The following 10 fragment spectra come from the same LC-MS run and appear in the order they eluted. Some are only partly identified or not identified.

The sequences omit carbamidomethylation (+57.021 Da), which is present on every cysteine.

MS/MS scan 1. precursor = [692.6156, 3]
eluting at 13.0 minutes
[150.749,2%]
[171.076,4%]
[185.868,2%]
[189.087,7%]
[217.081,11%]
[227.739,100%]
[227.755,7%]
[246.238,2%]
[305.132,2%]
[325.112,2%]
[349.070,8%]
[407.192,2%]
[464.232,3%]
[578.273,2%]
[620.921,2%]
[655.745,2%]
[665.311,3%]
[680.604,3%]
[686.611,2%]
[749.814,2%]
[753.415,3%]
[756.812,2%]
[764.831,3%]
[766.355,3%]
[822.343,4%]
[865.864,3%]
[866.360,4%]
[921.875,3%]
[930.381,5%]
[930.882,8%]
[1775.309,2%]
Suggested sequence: SEESN[+0.9840]GKDSSCQTSNSTEK
Reliability: probable
Identified fragments: 189.087 is a_2; 217.081 is b_2; 464.232 is y_4; 578.273 is y_5; 655.745 is b_12²⁺; 665.311 is y_6; 686.611 is precursor-H2O³⁺; 764.831 is y_14²⁺; 766.355 is y_7; 822.343 is y_15²⁺; 865.864 is y_16²⁺; 866.360 is y_16²⁺ 13C; 921.875 is y_17-NH3²⁺; 930.381 is y_17²⁺; 930.882 is y_17²⁺ 13C

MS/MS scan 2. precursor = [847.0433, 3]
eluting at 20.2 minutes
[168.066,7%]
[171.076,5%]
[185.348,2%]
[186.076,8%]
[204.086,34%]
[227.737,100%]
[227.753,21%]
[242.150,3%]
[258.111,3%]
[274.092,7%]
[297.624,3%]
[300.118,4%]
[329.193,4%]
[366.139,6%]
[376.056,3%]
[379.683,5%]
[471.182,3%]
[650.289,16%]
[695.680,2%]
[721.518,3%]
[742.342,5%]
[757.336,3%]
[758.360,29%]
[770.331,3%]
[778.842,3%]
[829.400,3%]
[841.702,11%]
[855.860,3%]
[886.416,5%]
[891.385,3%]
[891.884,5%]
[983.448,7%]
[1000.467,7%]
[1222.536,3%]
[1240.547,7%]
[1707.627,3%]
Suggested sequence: GDTGPAGP[+15.9949]KGEP[+15.9949]GSP[+15.9949]GENGAP[+15.9949]GQMGPR
Reliability: unlikely
Other possibilities: GDTGP[+15.9949]AGPKGEP[+15.9949]GSP[+15.9949]GENGAP[+15.9949]GQMGPR (unlikely)
Identified fragments (best match): 258.111 is P[+15.9949]GS internal; 300.118 is GEP[+15.9949] internal; 329.193 is y_3; 379.683 is y_7²⁺; 471.182 is P[+15.9949]GENG internal; 650.289 is y_13²⁺; 758.360 is y_7; 770.331 is b_17²⁺; 778.842 is y_16²⁺; 829.400 is y_8; 855.860 is b_19²⁺; 886.416 is y_9; 891.385 is b_20²⁺; 891.884 is b_20²⁺ 13C; 983.448 is b_11; 1000.467 is y_10; 1222.536 is b_14-H2O; 1240.547 is b_14

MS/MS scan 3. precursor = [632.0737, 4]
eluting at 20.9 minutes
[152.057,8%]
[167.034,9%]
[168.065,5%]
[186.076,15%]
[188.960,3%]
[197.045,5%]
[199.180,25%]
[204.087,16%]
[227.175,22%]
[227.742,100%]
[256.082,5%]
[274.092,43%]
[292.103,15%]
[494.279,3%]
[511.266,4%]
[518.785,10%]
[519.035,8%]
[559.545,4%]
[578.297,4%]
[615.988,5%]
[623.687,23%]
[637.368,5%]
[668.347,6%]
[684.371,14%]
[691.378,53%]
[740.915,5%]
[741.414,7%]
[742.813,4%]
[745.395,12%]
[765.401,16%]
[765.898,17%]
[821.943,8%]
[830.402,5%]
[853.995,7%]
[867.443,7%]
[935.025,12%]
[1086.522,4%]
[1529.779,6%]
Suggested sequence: none found

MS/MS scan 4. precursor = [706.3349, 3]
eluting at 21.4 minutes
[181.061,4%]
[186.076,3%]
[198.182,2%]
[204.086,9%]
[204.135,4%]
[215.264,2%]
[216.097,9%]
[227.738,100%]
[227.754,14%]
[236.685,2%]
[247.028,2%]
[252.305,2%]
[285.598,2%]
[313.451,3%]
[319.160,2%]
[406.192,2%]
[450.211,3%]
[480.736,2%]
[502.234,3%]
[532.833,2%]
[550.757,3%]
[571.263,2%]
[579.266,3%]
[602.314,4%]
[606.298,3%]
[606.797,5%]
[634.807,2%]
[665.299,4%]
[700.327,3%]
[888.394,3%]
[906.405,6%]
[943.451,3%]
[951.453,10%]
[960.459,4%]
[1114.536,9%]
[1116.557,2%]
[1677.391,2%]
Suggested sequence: SQPNHTPSGPPGPSSSPVSN[+0.9840]GK
Reliability: confident
Identified fragments: 204.135 is y_2; 216.097 is b_2; 319.160 is y_3; 406.192 is y_4; 450.211 is PNHT internal; 480.736 is y_10²⁺; 502.234 is b_10²⁺; 550.757 is b_11²⁺; 579.266 is b_12²⁺; 602.314 is y_6; 606.298 is y_13²⁺; 634.807 is y_14²⁺; 665.299 is b_6; 700.327 is precursor-H2O³⁺; 888.394 is b_9-H2O; 906.405 is b_9; 951.453 is y_20²⁺; 960.459 is y_10; 1114.536 is y_12

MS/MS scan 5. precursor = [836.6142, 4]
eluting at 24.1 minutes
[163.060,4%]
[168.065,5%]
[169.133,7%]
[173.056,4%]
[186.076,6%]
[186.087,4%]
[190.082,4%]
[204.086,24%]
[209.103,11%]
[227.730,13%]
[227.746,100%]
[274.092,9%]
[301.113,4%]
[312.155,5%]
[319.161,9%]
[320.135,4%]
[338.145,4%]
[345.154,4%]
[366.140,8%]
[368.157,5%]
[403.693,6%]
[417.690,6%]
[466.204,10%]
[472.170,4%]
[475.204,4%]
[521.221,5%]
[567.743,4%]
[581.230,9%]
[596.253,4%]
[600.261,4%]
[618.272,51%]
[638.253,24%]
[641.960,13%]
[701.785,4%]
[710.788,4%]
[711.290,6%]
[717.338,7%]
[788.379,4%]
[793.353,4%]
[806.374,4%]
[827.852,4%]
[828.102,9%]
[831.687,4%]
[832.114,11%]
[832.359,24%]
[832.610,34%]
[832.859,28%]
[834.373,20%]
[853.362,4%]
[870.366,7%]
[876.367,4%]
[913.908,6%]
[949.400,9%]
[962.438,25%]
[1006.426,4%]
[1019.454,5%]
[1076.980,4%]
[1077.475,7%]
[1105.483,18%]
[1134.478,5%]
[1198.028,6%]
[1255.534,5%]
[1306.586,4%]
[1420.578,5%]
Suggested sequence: HAEQN[+0.9840]GPVDGQGDNPGTQAAEHGADTAVPSDGDK
Reliability: confident
Identified fragments: 173.056 is N[+0.9840]G internal; 186.087 is GQ internal; 209.103 is b_2; 301.113 is QN[+0.9840]G internal; 312.155 is PVD internal; 319.161 is y_3; 320.135 is b_3-H2O; 338.145 is b_3; 368.157 is b_7²⁺; 417.690 is b_8²⁺; 466.204 is b_4; 472.170 is PSDGD internal; 475.204 is b_9²⁺; 521.221 is y_5; 567.743 is b_11²⁺; 581.230 is b_5; 596.253 is b_12²⁺; 600.261 is y_6-H2O; 618.272 is y_6; 638.253 is b_6; 641.960 is y_20³⁺; 701.785 is b_14-H2O²⁺; 710.788 is b_14²⁺; 711.290 is b_14²⁺ 13C; 717.338 is y_7; 788.379 is y_8; 806.374 is a_8; 832.114 is precursor-H2O⁴⁺; 832.359 is precursor-NH3⁴⁺; 832.610 is precursor-NH3⁴⁺ 13C; 832.859 is precursor-NH3⁴⁺ 13C2; 834.373 is b_8; 876.367 is b_27³⁺; 913.908 is y_19²⁺; 949.400 is b_9; 962.438 is y_20²⁺; 1006.426 is b_10; 1019.454 is y_21²⁺; 1076.980 is y_22²⁺; 1077.475 is y_22²⁺ 13C; 1105.483 is y_23²⁺; 1134.478 is b_11; 1198.028 is y_25²⁺; 1255.534 is y_26²⁺; 1420.578 is b_14

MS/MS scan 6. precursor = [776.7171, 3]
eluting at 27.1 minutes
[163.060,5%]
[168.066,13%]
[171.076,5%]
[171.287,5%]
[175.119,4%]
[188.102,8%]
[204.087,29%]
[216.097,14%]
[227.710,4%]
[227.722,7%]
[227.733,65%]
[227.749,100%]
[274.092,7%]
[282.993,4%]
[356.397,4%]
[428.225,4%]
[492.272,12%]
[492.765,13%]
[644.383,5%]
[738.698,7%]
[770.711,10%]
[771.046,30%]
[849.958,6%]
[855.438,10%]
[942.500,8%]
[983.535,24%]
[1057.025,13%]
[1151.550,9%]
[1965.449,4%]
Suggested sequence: NTNDAN[+0.9840]SCQIIIPQNQVNRK
Reliability: unlikely
Other possibilities: NTNDANSCQ[+0.9840]IIIPQNQVNRK (unlikely); NTN[+0.9840]DANSCQIIIPQNQVNRK (unlikely)
Identified fragments (best match): 188.102 is a_2; 216.097 is b_2; 492.272 is y_8²⁺; 644.383 is y_5; 738.698 is y_19³⁺; 770.711 is precursor-H2O³⁺; 771.046 is precursor-NH3³⁺; 983.535 is y_8; 1057.025 is y_18²⁺

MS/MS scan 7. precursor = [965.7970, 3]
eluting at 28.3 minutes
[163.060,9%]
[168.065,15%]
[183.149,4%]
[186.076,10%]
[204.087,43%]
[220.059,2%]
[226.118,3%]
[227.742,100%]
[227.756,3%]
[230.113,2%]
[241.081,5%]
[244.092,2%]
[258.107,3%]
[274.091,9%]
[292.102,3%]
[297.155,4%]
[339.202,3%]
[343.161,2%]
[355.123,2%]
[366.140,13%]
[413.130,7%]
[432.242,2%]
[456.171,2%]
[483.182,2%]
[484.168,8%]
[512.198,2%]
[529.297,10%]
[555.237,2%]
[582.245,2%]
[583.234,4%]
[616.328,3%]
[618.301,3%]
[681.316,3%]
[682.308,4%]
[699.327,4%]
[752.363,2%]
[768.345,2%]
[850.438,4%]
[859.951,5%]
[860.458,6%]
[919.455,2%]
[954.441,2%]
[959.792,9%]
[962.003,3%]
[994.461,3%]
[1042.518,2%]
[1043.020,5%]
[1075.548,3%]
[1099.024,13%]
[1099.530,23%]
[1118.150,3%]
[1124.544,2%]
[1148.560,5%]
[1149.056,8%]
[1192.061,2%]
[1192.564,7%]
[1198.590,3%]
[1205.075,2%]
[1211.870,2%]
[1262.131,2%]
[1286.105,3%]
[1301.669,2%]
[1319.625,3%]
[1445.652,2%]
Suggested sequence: QEN[+0.9840]GAVVPLQAGDGEEGPAPQPHSPPSTK
Reliability: probable
Identified fragments: 226.118 is GPA internal; 230.113 is a_2; 241.081 is b_2-NH3; 244.092 is N[+0.9840]GA internal; 258.107 is b_2; 297.155 is APQ internal; 339.202 is PLQ internal; 343.161 is N[+0.9840]GAV internal; 355.123 is b_3-H2O; 413.130 is b_4-NH3; 432.242 is y_4; 483.182 is b_5-H2O; 484.168 is b_5-NH3; 529.297 is y_5; 582.245 is b_6-H2O; 583.234 is b_6-NH3; 616.328 is y_6; 681.316 is b_7-H2O; 682.308 is b_7-NH3; 699.327 is b_7; 850.438 is y_8; 959.792 is precursor-H2O³⁺; 1075.548 is y_10; 1099.024 is y_22²⁺; 1099.530 is y_22²⁺ 13C; 1148.560 is y_23²⁺; 1149.056 is y_23²⁺ 13C; 1262.131 is y_26²⁺; 1319.625 is y_27²⁺

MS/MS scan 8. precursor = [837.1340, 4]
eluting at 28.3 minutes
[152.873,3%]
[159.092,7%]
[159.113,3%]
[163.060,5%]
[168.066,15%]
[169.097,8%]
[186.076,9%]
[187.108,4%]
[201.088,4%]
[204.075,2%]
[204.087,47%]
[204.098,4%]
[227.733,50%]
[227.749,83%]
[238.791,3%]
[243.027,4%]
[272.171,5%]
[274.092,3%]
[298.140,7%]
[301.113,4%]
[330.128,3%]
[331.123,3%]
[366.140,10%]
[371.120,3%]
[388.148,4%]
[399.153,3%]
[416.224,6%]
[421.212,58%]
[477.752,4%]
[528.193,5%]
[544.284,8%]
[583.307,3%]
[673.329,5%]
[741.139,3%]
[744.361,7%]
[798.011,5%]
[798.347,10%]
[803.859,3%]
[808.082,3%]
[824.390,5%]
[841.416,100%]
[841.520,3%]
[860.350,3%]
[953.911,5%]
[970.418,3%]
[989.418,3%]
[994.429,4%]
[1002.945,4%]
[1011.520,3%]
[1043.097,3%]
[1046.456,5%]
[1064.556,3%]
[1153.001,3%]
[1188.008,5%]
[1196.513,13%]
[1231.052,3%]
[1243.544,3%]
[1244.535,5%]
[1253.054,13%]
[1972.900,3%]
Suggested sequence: VSEEAESQQWDTSKGDQVSQN[+0.9840]GLPAEQGSPR
Reliability: probable
Identified fragments: 159.092 is immonium W; 159.113 is a_2; 169.097 is b_2-H2O; 187.108 is b_2; 201.088 is EA internal; 272.171 is y_2; 298.140 is b_3-H2O; 301.113 is GDQ internal; 330.128 is EEA internal; 331.123 is SQN[+0.9840] internal; 388.148 is SQN[+0.9840]G internal; 416.224 is y_4; 421.212 is y_8²⁺; 477.752 is y_9²⁺; 544.284 is y_5; 673.329 is y_6; 744.361 is y_7; 824.390 is y_8-NH3; 841.416 is y_8; 970.418 is b_9-H2O; 994.429 is b_18-NH3²⁺; 1002.945 is b_18²⁺; 1011.520 is y_10; 1046.456 is b_19²⁺; 1188.008 is b_22-NH3²⁺; 1196.513 is b_22²⁺; 1244.535 is b_23-NH3²⁺; 1253.054 is b_23²⁺

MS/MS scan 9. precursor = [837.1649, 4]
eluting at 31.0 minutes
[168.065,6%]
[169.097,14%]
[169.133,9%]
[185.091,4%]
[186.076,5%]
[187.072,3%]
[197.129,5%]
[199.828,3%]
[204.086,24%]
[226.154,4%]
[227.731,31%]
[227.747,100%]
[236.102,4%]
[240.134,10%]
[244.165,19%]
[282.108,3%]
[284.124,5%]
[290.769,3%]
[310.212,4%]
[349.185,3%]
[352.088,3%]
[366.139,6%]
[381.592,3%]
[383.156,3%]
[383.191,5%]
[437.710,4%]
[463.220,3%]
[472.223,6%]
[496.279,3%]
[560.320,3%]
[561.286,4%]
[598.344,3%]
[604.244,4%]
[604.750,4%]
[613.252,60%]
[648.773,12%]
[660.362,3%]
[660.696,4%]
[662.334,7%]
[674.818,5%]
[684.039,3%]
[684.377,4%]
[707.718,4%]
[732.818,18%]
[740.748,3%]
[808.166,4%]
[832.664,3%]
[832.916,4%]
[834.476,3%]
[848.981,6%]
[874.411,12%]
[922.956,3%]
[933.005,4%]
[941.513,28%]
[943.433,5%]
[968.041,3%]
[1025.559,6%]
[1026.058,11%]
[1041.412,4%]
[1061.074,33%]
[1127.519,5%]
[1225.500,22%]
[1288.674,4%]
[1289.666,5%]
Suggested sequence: ADPVLLNNHSNLKPAPTVPAAPSS[+79.9663]PDTTSEPK
Reliability: probable
Identified fragments: 169.097 is PA internal; 169.133 is PV-CO internal; 185.091 is PS internal; 187.072 is b_2; 197.129 is PV internal; 226.154 is y_2-H2O; 240.134 is PAA internal; 244.165 is y_2; 284.124 is b_3; 310.212 is PVL internal; 352.088 is PSS[+79.9663] internal; 383.191 is b_4; 437.710 is y_8²⁺; 472.223 is y_9-H3PO4²⁺; 496.279 is b_5; 561.286 is y_5; 604.244 is y_11-H2O²⁺; 604.750 is y_11-H2O²⁺ 13C; 613.252 is y_11²⁺; 648.773 is y_12²⁺; 660.362 is b_19³⁺; 660.696 is b_19³⁺ 13C; 662.334 is y_6; 684.039 is b_20³⁺; 684.377 is b_20³⁺ 13C; 707.718 is b_21³⁺; 732.818 is y_14²⁺; 832.664 is precursor-H2O⁴⁺; 832.916 is precursor-NH3⁴⁺; 874.411 is y_8; 933.005 is b_18-NH3²⁺; 941.513 is b_18²⁺; 943.433 is y_9-H3PO4; 1025.559 is b_20²⁺; 1026.058 is b_20²⁺ 13C; 1041.412 is y_9; 1061.074 is b_21²⁺; 1127.519 is y_11-H3PO4; 1225.500 is y_11; 1288.674 is b_12; 1289.666 is b_12 13C

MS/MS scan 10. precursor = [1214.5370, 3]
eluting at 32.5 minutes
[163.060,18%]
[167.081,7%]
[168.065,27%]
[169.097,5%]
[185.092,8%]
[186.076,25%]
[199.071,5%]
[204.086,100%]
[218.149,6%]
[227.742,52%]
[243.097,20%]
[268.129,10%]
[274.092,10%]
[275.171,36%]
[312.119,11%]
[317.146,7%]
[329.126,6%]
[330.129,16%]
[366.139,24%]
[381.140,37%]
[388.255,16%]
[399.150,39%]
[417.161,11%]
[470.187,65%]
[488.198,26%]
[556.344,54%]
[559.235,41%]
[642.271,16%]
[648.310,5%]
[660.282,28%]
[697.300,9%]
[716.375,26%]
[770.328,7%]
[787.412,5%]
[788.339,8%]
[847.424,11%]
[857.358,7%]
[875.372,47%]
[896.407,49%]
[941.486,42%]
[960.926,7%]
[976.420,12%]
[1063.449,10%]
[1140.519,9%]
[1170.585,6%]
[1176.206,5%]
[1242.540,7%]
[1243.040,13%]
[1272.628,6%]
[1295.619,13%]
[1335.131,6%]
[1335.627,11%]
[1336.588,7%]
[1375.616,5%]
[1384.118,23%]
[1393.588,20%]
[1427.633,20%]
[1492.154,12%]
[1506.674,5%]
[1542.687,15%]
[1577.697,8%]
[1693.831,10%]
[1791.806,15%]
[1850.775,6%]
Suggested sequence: RQQQPSSPCSSTSSSTASSCSSSPRTHESASVER via the M+1 peak
Reliability: unlikely
Identified fragments: 896.407 is y_8-H2O; 976.420 is b_19²⁺; 1243.040 is y_24²⁺

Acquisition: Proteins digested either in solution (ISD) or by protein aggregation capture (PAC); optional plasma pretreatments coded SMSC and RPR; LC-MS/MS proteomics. Digest: trypsin. The fragments were produced by HCD.